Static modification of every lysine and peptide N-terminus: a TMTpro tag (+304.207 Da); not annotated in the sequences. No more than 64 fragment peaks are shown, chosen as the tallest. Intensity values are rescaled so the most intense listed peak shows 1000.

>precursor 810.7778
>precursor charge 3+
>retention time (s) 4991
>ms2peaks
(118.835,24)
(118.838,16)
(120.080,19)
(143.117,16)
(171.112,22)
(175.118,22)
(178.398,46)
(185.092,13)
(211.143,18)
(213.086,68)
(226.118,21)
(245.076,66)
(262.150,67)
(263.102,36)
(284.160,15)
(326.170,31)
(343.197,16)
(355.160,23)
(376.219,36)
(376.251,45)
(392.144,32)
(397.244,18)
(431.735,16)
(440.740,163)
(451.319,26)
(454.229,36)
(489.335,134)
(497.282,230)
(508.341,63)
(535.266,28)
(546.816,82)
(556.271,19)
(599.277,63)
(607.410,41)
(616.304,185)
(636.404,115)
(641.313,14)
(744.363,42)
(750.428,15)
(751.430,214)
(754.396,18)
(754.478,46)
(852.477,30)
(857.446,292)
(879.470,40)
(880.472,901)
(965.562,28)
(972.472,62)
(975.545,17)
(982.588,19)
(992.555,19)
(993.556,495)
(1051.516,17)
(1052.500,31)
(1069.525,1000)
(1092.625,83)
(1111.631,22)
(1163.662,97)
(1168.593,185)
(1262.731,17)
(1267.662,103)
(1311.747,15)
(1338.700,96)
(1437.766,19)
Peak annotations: 175.118 = y1; 262.150 = y2; 616.304 = y5; 744.363 = y6; 857.446 = y7; 972.472 = y8; 1069.525 = y9; 535.266 = y9(2+); 1168.593 = y10; 1267.662 = y11; 1338.700 = y12; 1437.766 = y13; 376.251 = b1; 489.335 = b2; 636.404 = b3; 751.430 = b4; 880.472 = b5; 993.556 = b6; 1092.625 = b7; 1163.662 = b8; 1262.731 = b9; 599.277 = y5-NH3; 1051.516 = y9-H2O; 1052.500 = y9-NH3; 975.545 = b6-H2O; 852.477 = a5; 965.562 = a6; 143.117 = int VA-CO; 171.112 = int VA; 185.092 = int PD-CO; 213.086 = int PD; 226.118 = int QP; 245.076 = int DE; 263.102 = int FD; 326.170 = int PDL; 355.160 = int PQE; 392.144 = int FDE; 454.229 = int PDLQ; 120.080 = immonium F
Match: AIFDELVAVVPDLQPQESR
Conf.: 99%
Runners-up: none in contention
PTMs: only the fixed ones
Elemental formula: C103[13C]7H177N25[15N]2O34
Error: -0.5 ppm
Matched intensity: 82%
Cleavages seen: 16 of 18
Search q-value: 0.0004

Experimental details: Material from Saccharomyces cerevisiae was analysed. Sample conditions: strain: W303; material: cells; genotype: wild type; medium: YEPD (yeast extract, peptone, glucose); method: TMT isobaric labelling. Protease for the digest: trypsin. Tandem mass spectra were obtained by HCD.